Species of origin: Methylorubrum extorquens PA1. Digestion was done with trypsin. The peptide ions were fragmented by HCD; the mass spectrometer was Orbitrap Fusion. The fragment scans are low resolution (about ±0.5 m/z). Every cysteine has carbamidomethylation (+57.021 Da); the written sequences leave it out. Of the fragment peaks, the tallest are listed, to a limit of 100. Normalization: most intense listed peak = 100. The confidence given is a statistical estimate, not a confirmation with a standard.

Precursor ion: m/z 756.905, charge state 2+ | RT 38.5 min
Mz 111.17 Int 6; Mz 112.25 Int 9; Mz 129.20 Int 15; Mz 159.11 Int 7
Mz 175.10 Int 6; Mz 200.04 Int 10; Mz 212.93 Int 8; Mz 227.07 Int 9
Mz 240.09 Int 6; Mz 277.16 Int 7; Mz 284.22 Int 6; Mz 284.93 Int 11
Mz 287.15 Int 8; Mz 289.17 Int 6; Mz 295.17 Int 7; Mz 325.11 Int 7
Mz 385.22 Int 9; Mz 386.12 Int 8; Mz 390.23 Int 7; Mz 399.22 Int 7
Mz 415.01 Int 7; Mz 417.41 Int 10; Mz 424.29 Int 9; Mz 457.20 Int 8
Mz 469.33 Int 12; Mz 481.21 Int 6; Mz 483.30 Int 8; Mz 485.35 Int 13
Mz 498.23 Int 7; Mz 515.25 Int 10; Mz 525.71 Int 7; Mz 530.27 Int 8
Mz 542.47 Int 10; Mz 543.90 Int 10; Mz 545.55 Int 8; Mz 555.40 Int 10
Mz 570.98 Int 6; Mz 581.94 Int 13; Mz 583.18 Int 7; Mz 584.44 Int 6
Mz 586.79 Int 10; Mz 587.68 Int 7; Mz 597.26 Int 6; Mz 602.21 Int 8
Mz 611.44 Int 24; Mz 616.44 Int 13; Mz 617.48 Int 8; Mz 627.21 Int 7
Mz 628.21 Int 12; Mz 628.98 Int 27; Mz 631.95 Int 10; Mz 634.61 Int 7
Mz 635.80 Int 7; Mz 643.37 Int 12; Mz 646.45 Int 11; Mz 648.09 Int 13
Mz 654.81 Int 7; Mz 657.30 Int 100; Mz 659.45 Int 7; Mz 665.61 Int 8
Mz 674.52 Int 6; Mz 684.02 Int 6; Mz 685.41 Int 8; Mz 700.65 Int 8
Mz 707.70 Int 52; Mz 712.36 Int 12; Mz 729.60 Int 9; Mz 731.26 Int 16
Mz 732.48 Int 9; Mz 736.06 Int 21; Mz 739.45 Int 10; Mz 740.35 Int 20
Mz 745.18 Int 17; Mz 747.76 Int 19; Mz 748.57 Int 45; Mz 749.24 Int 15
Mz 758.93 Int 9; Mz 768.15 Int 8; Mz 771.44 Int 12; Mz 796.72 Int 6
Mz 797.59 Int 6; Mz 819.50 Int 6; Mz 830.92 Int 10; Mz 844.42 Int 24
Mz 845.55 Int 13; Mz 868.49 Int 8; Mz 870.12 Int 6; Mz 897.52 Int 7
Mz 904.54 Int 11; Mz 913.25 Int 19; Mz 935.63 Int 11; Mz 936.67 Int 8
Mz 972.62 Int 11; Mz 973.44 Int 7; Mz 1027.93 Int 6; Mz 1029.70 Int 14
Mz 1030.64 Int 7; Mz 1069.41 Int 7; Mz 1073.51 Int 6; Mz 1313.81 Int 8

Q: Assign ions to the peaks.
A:
657.30: y13++
707.70: y14++
844.42: y8
747.76: precursor-H2O++
731.26: y7
1029.70: y10
616.44: y6
845.55: y8 13C
972.62: y9
515.25: y10++
417.41: y3
287.15: y2-NH3
1030.64: y10 13C
897.52: b9
973.44: y9 13C
399.22: y3-H2O
240.09: b3-H2O
175.10: y1

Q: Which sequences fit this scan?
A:
- VTGPEGKLDAGALER (confidence 0.99)

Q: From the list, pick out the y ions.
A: y1, y3, y6, y7, y8, y9, y10, y13 and y14.

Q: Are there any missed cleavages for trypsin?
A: 1 (after K7).